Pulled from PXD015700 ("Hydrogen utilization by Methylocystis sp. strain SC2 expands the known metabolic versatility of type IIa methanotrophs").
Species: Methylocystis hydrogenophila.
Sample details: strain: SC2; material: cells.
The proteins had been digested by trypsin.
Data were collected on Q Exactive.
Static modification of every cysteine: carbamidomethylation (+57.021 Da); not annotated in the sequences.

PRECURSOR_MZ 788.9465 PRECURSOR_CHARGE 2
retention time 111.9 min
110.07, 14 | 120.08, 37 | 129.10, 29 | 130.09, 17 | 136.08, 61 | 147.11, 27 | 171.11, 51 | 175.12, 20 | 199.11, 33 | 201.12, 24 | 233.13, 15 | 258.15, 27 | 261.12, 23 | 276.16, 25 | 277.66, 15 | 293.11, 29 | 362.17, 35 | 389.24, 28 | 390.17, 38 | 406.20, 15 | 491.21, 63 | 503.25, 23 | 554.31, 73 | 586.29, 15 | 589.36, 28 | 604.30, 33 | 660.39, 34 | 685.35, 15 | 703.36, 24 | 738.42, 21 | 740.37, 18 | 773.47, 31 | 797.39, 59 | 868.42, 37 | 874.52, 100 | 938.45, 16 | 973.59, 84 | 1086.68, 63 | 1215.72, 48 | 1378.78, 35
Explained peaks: no ion series assigned
Best candidate: no peptide assigned